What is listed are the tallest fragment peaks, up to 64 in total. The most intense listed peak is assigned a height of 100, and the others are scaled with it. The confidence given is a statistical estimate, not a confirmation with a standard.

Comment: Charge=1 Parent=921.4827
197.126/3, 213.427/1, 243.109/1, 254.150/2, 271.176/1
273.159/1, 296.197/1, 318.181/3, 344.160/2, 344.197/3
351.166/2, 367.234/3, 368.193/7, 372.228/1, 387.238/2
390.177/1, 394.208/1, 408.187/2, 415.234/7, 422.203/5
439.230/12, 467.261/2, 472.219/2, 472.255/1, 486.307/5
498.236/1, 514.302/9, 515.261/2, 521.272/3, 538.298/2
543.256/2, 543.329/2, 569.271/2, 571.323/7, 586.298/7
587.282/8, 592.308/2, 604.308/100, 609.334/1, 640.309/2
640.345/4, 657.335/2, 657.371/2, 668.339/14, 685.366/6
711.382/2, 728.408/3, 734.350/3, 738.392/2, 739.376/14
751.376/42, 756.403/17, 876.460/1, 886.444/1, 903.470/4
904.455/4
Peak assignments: int. PV (197.13); int. GNA (243.11); int. PVG (254.15); b3+ (318.18); int. FPV (344.20); y3+ (351.17); int. PVGN (368.19); a4+ (387.24); y4-H2O+ (390.18); y4+ (408.19); b4+ (415.23); int. PVGNA (439.23); a5+ (486.31); b5+ (514.30); a6+ (543.33); b6+ (571.32); y6-NH3+ (587.28); y6+ (604.31); a7+ (657.37); b7-NH3+ (668.34); b7+ (685.37); a8+ (728.41); y7-NH3+ (734.35); b8-H2O+ (738.39); b8-NH3+ (739.38); y7+ (751.38); b8+ (756.40); prec-H2O+ (903.47); prec-NH3+ (904.46)
Putative peptide: VAFPVGNAF - 99%
Mods: none | Elemental formula: C45H64N10O11 | Monoisotopic mass: 920.4756 Da | Precursor error: -0.2 ppm | Explained intensity: 84% | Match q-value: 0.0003 | From protein: Endoplasmic reticulum transmembrane helix translocase (ATP13A1, Q9HD20) | Protein positions: 192-200 | Protein's organism: Homo sapiens | Precursor neutral mass: 920.475 Da | Stretches of unproven order: V1-A2

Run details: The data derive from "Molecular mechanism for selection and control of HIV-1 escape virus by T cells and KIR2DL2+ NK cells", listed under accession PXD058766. Species listed for the study: Homo sapiens and Human immunodeficiency virus 1. Recorded for this sample: strain: CD4.221-C*12:02; material: B lymphoblastoid cells; treatment: HIV-1 NL4-3 PolV472A infection; genotype: virus Pol V472A mutant; time: 3 days post infection; extract: HLA class I peptides (W6/32 immunoprecipitation); fraction: even fraction pool. The peptides went into the measurement without being digested by a protease. Measurements were performed with Q Exactive HF as the instrument.